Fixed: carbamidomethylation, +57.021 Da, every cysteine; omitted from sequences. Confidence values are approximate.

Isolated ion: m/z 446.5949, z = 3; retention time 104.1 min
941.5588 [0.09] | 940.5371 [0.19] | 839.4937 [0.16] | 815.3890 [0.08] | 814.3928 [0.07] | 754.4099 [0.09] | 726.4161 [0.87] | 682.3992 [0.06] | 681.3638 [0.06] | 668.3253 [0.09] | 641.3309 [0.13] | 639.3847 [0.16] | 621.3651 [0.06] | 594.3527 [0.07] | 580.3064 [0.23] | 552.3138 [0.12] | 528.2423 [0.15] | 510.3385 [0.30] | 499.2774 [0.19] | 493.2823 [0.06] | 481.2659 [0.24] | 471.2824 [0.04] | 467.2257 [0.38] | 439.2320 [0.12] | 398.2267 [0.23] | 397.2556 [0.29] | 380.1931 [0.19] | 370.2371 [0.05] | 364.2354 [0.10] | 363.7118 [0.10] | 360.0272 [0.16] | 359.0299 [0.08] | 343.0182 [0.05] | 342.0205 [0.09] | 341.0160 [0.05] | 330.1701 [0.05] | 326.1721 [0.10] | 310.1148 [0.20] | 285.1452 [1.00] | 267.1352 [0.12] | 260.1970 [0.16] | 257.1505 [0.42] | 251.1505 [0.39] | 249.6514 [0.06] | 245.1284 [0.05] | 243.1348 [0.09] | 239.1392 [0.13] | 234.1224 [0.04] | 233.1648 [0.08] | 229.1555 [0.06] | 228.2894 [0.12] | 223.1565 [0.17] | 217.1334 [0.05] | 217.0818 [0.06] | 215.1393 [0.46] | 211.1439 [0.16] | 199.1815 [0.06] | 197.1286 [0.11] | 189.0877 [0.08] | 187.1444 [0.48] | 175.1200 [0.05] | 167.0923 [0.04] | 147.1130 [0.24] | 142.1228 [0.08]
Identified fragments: 285.15 b2, 726.42 y6, 187.14 internal IT-CO, 215.14 internal IT, 257.15 a2, 251.15 internal LH, 467.23 internal SELH, 510.34 y4, 397.26 y3, 481.27 b4-H2O, 147.11 y1, 398.23 b3, 499.28 b4, 940.54 y8, 380.19 internal ELH, 223.16 internal LH-CO, 639.38 y5, 839.49 y7, 260.20 y2, 267.14 b2-H2O, 197.13 internal IT-H2O, 364.24 internal LHI, 363.71 y6++, 243.13 internal EI, 189.09 internal SE-CO, 594.35 b5-H2O, 217.08 internal SE, 621.37 y5-H2O, 370.24 a3, 471.28 a4
First choice: [Acetyl]-LEITISELHIK, 0.85
Elemental formula: C61H104N14O19
Error: +2.0 ppm
Explained intensity: 70%
Species: Bombyx mori
Neutral mass: 1336.763 Da
Order not fixed by the main ion series: L1-E2

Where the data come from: The analysed material came from Bombyx mori. Conditions of this sample: material: whole animal; time: pupa, day 3 post-pupation; stage: pupa. Digestion protease: trypsin. Fragmentation: HCD; instrument: Orbitrap Exploris 480.